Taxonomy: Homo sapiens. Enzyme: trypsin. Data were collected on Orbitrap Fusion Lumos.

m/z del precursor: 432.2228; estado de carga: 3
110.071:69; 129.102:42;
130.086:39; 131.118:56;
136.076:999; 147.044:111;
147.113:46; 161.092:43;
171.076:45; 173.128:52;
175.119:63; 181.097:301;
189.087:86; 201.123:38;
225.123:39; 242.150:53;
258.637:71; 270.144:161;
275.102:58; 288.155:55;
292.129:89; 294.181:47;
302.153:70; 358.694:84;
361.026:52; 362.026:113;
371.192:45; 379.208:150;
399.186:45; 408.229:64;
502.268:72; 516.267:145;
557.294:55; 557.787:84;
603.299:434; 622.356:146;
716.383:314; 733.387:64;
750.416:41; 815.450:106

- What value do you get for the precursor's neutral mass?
  Take the m/z, subtract 1.00728, multiply what remains by 3, and you get 1293.647 Da.

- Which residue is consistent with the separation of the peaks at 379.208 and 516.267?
  They sit 137.059 apart, and that matches histidine (H) (residue mass 137.059).

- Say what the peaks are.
  175.119 y1 +R | 379.208 y3 +GF | 516.267 y4 +H | 258.637 y4++ | 603.299 y5 +S | 302.153 y5++ | 716.383 y6 +I | 358.694 y6++ | 815.450 y7 +V | 408.229 y7++ | 502.268 y9++ +ST | 292.129 b2 +YQ | 557.294 y10-H2O++ | 557.787 y10-NH3++ | 275.102 b2-NH3 | 161.092 internal ST-CO | 171.076 internal ST-H2O | 173.128 internal TV-CO | 189.087 internal ST | 201.123 internal TV | 270.144 internal STV-H2O | 288.155 internal STV | 110.071 imm(H) | 136.076 imm(Y)

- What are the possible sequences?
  {"YQSTVISHGFR": "secure"}

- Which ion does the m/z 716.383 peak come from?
  m/z 716.383 = y6; the last 6 residues (ISHGFR), charge 1+.

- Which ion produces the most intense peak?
  The ion imm(Y) gives the peak at m/z 136.076; it corresponds to the immonium ion of tyrosine.

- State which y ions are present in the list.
  y1, y3, y4, y5, y6, y7 and y9.

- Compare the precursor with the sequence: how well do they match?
  The calculated m/z equals 432.2228; accordingly, the error equals 0.0 ppm.